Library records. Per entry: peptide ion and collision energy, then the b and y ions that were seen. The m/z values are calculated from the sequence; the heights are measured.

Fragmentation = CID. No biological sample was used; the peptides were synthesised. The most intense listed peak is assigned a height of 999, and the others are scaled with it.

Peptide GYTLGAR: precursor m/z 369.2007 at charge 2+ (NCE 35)
221.092 444 = b2 | 303.178 555 = y3
322.140 333 = b3 | 416.262 333 = y4
435.224 333 = b4 | 517.309 999 = y5

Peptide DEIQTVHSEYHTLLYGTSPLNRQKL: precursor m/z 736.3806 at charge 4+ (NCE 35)
245.077 161 = b2 | 260.197 21 = y2
329.703 11 = y5++ | 352.877 11 = y9+++
358.161 75 = b3 | 412.201 21 = b7++
426.238 32 = y11+++ | 434.772 215 = y7++
478.288 75 = y8++ | 480.885 21 = b12+++
486.219 21 = b4 | 501.628 11 = y13+++
518.579 11 = b13+++ | 520.238 21 = b9++
528.812 64 = y9++ | 535.310 32 = y14+++
544.357 32 = y4 | 556.274 11 = b14+++
557.322 150 = y10++ | 580.997 161 = y15+++
587.267 64 = b5 | 601.770 21 = b10++
610.628 32 = b15+++ | 629.635 279 = b16+++
635.351 408 = y16+++ | 638.854 408 = y11++
658.399 150 = y5 | 663.318 64 = b17+++
670.299 419 = b11++ | 678.365 43 = y17+++
686.336 204 = b6 | 692.329 129 = b18+++
695.396 354 = y12++ | 707.376 311 = y18+++
720.823 172 = b12++ | 724.680 86 = b19+++
751.938 226 = y13++ | 753.062 666 = y19+++
762.374 11 = b20+++ | 771.484 54 = y6
777.365 183 = b13++ | 786.085 204 = y20+++
800.389 11 = b21+++ | 802.462 569 = y14++
819.768 999 = y21+++ | 823.394 75 = b7
833.907 301 = b14++ | 852.422 32 = b22+++
862.454 483 = y22+++ | 868.536 301 = y7
870.991 107 = y15++ | 895.109 129 = b23+++
900.149 591 = y23+++ | 910.427 21 = b8
915.439 172 = b15++ | 937.807 107 = b24+++
943.950 193 = b16++ | 952.523 75 = y16++
955.568 64 = y8 | 994.473 64 = b17++
1017.044 43 = y17++ | 1037.990 86 = b18++
1039.469 279 = b9 | 1056.616 21 = y9
1060.560 161 = y18++ | 1113.637 64 = y10
1129.090 97 = y19++ | 1178.624 32 = y20++
1202.532 97 = b10 | 1229.148 32 = y21++
1276.701 32 = y11 | 1278.130 21 = b22++

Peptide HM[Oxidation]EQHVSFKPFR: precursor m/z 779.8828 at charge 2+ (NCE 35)
285.102 189 = b2 | 414.144 108 = b3
419.240 918 = y3 | 433.185 27 = b7++
506.719 54 = b8++ | 542.203 243 = b4
547.335 378 = y4 | 573.314 54 = y9++
619.293 54 = b10++ | 637.836 54 = y10++
679.262 729 = b5 | 692.827 27 = b11++
694.404 297 = y5 | 711.353 999 = y11++
865.362 81 = b7 | 880.504 432 = y7
1012.431 135 = b8 | 1017.563 432 = y8
1140.526 459 = b9 | 1145.621 351 = y9
1274.664 783 = y10 | 1384.647 54 = b11

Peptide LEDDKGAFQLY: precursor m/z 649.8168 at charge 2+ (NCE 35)
243.134 140 = b2 | 295.165 270 = y2
358.161 50 = b3 | 423.224 100 = y3
438.709 20 = b8++ | 471.240 10 = y8++
473.188 80 = b4 | 502.738 460 = b9++
528.753 20 = y9++ | 559.280 999 = b10++
570.292 150 = y4 | 593.275 10 = y10++
601.283 130 = b5 | 641.329 130 = y5
658.304 10 = b6 | 698.351 30 = y6
729.341 270 = b7 | 826.446 30 = y7
876.410 320 = b8 | 941.473 50 = y8
1004.468 719 = b9 | 1056.500 310 = y9
1117.552 230 = b10 | 1185.542 10 = y10

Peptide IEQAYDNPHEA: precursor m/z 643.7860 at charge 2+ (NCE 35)
243.134 170 = b2 | 356.156 230 = y3
371.193 220 = b3 | 423.175 20 = y7++
442.230 230 = b4 | 453.209 460 = y4
522.723 999 = y9++ | 534.741 30 = b9++
567.252 400 = y5 | 587.244 100 = y10++
599.262 270 = b10++ | 605.293 210 = b5
682.279 539 = y6 | 720.320 310 = b6
834.363 200 = b7 | 845.342 619 = y7
916.380 529 = y8 | 931.416 20 = b8
1044.438 280 = y9 | 1068.474 30 = b9
1173.481 10 = y10

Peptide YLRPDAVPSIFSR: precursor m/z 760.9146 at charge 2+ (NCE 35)
277.155 20 = b2 | 409.219 10 = y3
433.256 180 = b3 | 522.303 20 = y4
622.841 40 = y11++ | 645.336 839 = b5
679.383 30 = y12++ | 706.388 230 = y6
716.373 80 = b6 | 805.457 70 = y7
815.441 240 = b7 | 876.494 999 = y8
991.521 30 = y9 | 999.526 40 = b9
1088.573 739 = y10 | 1112.610 110 = b10
1259.678 50 = b11 | 1346.710 70 = b12

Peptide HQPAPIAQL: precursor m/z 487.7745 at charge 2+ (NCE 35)
260.160 110 = y2 | 266.125 50 = b2
322.679 40 = b6++ | 331.198 100 = y3
358.198 629 = b7++ | 422.227 999 = b8++
434.215 250 = b4 | 444.282 10 = y4
531.267 10 = b5 | 541.334 170 = y5
644.352 430 = b6 | 715.389 240 = b7
843.447 130 = b8

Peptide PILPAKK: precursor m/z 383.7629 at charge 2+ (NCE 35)
147.113 91 = y1 | 211.144 636 = b2
324.228 545 = b3 | 443.298 545 = y4
556.382 999 = y5 | 620.413 182 = b6
669.466 91 = y6